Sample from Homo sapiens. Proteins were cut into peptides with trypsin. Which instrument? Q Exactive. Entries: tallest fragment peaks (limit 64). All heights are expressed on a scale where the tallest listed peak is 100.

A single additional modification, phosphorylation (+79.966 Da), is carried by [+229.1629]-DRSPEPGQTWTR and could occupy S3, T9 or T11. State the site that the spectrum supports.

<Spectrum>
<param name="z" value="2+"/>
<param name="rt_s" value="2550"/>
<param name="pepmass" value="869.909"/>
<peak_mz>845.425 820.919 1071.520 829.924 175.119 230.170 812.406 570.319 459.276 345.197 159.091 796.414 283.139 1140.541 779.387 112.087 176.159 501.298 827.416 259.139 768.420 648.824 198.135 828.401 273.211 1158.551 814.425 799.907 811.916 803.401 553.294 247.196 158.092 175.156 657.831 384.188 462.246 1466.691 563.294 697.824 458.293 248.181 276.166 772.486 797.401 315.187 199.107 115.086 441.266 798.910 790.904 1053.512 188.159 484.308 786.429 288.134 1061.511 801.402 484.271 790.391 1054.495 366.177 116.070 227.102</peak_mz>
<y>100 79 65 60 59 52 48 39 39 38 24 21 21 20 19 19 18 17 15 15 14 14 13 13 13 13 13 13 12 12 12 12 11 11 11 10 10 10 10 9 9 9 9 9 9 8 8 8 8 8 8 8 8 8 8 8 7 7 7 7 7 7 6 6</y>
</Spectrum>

Agreement with y4 at 563.294, y7 at 845.425 and y9 at 1071.520 is found for S3 but not for T9. On the basis of y3 at 462.246, y7 at 845.425 and y9 at 1071.520, the site that fits is S3, not T11. [+229.1629]-DRS[+79.9663]PEPGQTWTR, modified at S3.

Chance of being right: 99%
Peak labels: y7 = 845.425; parent-H3PO4^2 = 820.919; y9 = 1071.520; y1 = 175.119; whole tag = 230.170; b3-H3PO4 = 570.319; b1 = 345.197; immonium W = 159.091; b5-H3PO4 = 796.414; internal PGQ = 283.139; y10-H3PO4 = 1140.541; immonium R-NH3 = 112.087; b2 = 501.298; y7-H2O = 827.416; y2-NH3 = 259.139; y11-H3PO4^2 = 648.824; y7-NH3 = 828.401; y1-NH3 = 158.092; internal PGQT = 384.188; y3 = 462.246; y4 = 563.294; y2 = 276.166; internal PE-CO = 199.107; y9-H2O = 1053.512; internal TW = 288.134; b2-NH3 = 484.271; y9-NH3 = 1054.495; y6-NH3^2 = 366.177; internal PE = 227.102